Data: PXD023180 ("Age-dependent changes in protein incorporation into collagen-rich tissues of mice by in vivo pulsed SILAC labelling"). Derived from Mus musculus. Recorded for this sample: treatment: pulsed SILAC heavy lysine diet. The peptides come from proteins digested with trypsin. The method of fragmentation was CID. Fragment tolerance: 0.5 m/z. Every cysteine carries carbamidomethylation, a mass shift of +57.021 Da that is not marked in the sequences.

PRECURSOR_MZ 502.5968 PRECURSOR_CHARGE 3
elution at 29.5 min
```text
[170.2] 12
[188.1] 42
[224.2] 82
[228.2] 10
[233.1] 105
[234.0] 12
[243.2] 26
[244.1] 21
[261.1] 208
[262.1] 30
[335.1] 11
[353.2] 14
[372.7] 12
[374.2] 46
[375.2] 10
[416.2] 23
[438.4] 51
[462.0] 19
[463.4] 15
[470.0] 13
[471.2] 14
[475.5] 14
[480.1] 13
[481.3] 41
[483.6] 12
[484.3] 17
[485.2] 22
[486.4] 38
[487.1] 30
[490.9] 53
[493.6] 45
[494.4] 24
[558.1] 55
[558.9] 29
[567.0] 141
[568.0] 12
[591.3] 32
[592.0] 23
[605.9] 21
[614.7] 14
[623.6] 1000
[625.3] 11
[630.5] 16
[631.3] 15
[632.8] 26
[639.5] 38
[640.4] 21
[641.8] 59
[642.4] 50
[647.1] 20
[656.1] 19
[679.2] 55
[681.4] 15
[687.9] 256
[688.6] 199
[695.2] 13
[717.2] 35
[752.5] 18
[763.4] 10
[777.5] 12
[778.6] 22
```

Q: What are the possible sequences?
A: MELQEM[Oxidation]QLK[Label:13C(6)]EAK[Label:13C(6)], probability 99%

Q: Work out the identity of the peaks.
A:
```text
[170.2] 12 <?>
[188.1] 42 <?>
[224.2] 82 <y2>
[228.2] 10 <?>
[233.1] 105 <a2>
[234.0] 12 <?>
[243.2] 26 <b2-H2O>
[244.1] 21 <?>
[261.1] 208 <b2>
[262.1] 30 <?>
[335.1] 11 <?>
[353.2] 14 <?>
[372.7] 12 <?>
[374.2] 46 <b3>
[375.2] 10 <b3 iso1>
[416.2] 23 <?>
[438.4] 51 <y7²⁺>
[462.0] 19 <?>
[463.4] 15 <?>
[470.0] 13 <?>
[471.2] 14 <?>
[475.5] 14 <?>
[480.1] 13 <?>
[481.3] 41 <?>
[483.6] 12 <?>
[484.3] 17 <?>
[485.2] 22 <b4-NH3>
[486.4] 38 <?>
[487.1] 30 <?>
[490.9] 53 <?>
[493.6] 45 <?>
[494.4] 24 <?>
[558.1] 55 <?>
[558.9] 29 <?>
[567.0] 141 <y9²⁺>
[568.0] 12 <?>
[591.3] 32 <?>
[592.0] 23 <?>
[605.9] 21 <?>
[614.7] 14 <?>
[623.6] 1000 <y10²⁺>
[625.3] 11 <?>
[630.5] 16 <?>
[631.3] 15 <?>
[632.8] 26 <?>
[639.5] 38 <?>
[640.4] 21 <?>
[641.8] 59 <b10²⁺>
[642.4] 50 <?>
[647.1] 20 <?>
[656.1] 19 <?>
[679.2] 55 <?>
[681.4] 15 <?>
[687.9] 256 <y11²⁺>
[688.6] 199 <?>
[695.2] 13 <?>
[717.2] 35 <?>
[752.5] 18 <?>
[763.4] 10 <?>
[777.5] 12 <?>
[778.6] 22 <?>
```

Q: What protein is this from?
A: Tropomyosin beta chain (Tpm2, P58774), residues 141 to 152.

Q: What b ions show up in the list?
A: b2, b3 and b10.

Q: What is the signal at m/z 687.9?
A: The peak at m/z 687.9 is the ion y11²⁺, which here means the last 11 residues (ELQEMQLKEAK), charge 2+.

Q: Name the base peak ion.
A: m/z 623.6: y10²⁺, the last 10 residues (LQEMQLKEAK), charge 2+.